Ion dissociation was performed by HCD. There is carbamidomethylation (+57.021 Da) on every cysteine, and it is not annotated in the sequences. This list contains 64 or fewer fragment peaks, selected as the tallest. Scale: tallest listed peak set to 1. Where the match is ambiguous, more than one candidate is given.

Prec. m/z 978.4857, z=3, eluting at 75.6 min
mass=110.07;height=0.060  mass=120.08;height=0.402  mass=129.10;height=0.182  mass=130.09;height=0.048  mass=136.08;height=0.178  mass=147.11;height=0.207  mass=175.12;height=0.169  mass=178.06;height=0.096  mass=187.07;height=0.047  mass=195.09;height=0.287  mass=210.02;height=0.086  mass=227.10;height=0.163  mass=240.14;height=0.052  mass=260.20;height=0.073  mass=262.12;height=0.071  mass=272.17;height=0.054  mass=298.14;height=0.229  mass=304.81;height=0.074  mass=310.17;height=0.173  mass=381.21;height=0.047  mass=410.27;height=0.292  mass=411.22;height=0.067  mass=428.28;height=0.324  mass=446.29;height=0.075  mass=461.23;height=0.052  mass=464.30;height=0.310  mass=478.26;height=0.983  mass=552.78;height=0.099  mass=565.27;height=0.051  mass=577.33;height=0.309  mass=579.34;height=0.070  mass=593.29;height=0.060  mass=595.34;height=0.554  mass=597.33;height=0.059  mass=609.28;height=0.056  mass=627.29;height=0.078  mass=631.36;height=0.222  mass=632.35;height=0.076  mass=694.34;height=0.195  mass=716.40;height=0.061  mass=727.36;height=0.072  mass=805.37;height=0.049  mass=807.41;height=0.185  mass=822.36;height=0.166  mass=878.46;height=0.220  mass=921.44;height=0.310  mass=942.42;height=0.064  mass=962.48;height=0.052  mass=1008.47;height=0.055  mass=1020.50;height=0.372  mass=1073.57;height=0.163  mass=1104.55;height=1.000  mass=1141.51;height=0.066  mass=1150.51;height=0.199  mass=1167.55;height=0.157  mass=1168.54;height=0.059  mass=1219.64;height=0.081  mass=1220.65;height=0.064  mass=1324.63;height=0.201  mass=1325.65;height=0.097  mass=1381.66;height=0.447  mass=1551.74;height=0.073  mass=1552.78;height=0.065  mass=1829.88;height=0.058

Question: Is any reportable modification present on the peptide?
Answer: No, nothing to report.

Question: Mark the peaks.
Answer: 110.07 Imm-H | 120.08 Imm-F | 129.10 y1-H2O+ | 130.09 y1-NH3+ | 136.08 Imm-Y | 147.11 y1+ | 187.07 int(GE) | 195.09 b2+ | 227.10 int(PE) | 262.12 int(FN) | 298.14 int(PEA) | 310.17 y2+ | 381.21 y3+ | 411.22 int(PEAI) | 461.23 b10++ | 478.26 y4+ | 552.78 y10++ | 565.27 b6+ | 593.29 y5+ | 627.29 int(PEAITD) | 694.34 y6+ | 807.41 y7+ | 822.36 b9+ | 878.46 y8+ | 921.44 b10+ | 1020.50 b11+ | 1104.55 y10+ | 1324.63 y12+ | 1381.66 y13+ | 1551.74 y15+ | 1552.78 b16+ | 1829.88 b19+

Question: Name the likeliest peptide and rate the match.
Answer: GHPSSVAGEVVFNTGLGGYPEAITDPAYK, 0.99

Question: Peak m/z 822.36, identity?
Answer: m/z 822.36 is labelled b9+, which refers to the first 9 residues (GHPSSVAGE), charge 1+.